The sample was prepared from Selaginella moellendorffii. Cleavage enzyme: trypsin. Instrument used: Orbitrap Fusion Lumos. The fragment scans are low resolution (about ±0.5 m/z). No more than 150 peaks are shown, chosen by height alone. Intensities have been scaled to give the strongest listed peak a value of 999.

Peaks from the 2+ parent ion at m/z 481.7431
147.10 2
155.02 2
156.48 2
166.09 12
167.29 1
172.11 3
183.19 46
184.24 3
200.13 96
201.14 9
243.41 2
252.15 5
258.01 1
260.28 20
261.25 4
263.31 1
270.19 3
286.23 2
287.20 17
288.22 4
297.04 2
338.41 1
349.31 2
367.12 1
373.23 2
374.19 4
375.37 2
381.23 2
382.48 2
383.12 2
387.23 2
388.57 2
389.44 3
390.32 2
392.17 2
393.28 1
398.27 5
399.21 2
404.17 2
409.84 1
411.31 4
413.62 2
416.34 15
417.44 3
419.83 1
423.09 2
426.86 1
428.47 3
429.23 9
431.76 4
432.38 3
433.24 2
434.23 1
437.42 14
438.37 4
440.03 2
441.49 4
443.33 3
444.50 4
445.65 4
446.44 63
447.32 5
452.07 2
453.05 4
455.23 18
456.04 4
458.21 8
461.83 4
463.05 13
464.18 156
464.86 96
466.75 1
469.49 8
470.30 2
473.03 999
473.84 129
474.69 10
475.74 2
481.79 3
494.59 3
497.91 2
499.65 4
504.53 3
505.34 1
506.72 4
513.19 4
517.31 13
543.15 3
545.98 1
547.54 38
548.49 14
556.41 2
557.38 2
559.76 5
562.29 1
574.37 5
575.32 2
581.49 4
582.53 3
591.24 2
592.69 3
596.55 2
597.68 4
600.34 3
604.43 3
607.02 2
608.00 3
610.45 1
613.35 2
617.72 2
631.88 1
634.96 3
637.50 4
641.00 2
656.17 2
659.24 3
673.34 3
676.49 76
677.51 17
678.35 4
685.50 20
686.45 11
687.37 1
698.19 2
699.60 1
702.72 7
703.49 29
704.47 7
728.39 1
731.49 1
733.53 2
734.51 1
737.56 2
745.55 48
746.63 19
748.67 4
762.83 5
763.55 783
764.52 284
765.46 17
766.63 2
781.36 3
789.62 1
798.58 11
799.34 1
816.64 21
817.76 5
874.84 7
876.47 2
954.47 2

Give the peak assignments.
y5+	547.54
y6+ +E	676.49
y7+ +S	763.55
b2+ +AQ	200.13
b7+	703.49
b8+ +I	816.64
y7-H2O+	745.55
b2-NH3+	183.19
prec-H2O++	473.03
y5+ M+1	548.49
y6+ M+1	677.51
b7+ M+1	704.47
y7-H2O+ M+1	746.63
y7+ M+1	764.52
b8+ M+1	817.76

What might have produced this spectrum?
#1 AQSETGEIK, high, 99%

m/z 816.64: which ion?
m/z 816.64 is identified as b8+, representing the first 8 residues (AQSETGEI), charge 1+.

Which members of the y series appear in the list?
y5, y6 and y7.